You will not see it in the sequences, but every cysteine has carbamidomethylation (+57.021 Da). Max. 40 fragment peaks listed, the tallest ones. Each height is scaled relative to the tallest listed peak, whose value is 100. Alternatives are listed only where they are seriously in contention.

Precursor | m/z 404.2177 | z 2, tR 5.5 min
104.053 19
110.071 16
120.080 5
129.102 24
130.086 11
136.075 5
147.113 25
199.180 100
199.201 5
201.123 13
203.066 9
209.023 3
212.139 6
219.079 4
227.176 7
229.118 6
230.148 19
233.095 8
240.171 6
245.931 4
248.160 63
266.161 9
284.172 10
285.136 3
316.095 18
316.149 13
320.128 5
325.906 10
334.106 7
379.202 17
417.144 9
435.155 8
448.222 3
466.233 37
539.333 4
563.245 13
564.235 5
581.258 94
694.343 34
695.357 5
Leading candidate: LIDSMTK
Conf.: confident
Alternative assignments: none found
Chemical formula: C34H62N8O12S | Explained intensity: 85% | Bond coverage: 6 of 6 | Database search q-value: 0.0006 | Precursor neutral mass: 806.421 Da
Assignments:
imm. M: 104.053
y1-H2O: 129.102
y1-NH3: 130.086
y1: 147.113
a2: 199.180
internal-ID-CO: 201.123
internal-DS: 203.066
internal-SM: 219.079
b2: 227.176
internal-ID: 229.118
y2-H2O: 230.148
internal-MT: 233.095
y2: 248.160
internal-DSM-H2O: 316.095
internal-IDS: 316.149
internal-SMT: 320.128
internal-DSM: 334.106
y3: 379.202
internal-DSMT: 435.155
y4-H2O: 448.222
y4: 466.233
y5-H2O: 563.245
y5-NH3: 564.235
y5: 581.258
y6: 694.343

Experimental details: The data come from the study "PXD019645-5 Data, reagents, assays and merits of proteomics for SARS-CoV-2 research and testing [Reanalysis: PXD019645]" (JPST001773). The sample was digested using trypsin. Acquisition was done on Orbitrap Fusion Lumos.